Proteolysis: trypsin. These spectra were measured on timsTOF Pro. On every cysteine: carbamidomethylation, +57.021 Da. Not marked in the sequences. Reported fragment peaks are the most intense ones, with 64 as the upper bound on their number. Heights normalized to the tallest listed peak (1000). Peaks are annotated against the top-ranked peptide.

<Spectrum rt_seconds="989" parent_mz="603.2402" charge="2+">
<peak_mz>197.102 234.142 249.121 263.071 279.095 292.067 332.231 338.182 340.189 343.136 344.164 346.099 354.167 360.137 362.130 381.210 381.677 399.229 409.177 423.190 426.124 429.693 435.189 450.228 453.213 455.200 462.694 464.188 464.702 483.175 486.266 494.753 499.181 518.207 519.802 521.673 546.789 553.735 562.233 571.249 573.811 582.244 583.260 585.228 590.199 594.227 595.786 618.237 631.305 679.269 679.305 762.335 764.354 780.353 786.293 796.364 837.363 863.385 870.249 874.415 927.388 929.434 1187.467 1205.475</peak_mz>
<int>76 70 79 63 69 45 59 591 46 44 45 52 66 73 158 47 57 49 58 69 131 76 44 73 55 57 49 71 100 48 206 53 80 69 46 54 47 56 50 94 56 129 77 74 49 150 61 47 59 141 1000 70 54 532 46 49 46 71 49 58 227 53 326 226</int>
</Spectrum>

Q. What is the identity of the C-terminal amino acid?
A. R, arginine.

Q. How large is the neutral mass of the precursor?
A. 1204.466 Da, calculated as (m/z − 1.00728) × 2.

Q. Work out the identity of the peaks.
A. int DM(ox) 263.071; b2 279.095; y2 338.182; y6-H2O++ 381.677; y3 453.213; y7-H2O++ 455.200; y7++ 464.188; y4 582.244; parent-H2O++ 594.227; y5 679.305; y6-H2O 762.335; y6 780.353; y7-CH4SO 863.385; y7 927.388; parent 1205.475

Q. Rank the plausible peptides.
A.
1. YDM(ox)TPEDYR [99%]

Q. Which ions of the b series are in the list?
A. b2.

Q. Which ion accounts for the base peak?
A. Ion y5 is the peak at m/z 679.305: the last 5 residues (PEDYR), charge 1+.

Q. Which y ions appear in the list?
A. y2, y3, y4, y5, y6 and y7.

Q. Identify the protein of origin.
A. ROS/MUCR transcriptional regulator MucR2 (mucR2, A0A0H3C684), residues 90 to 98.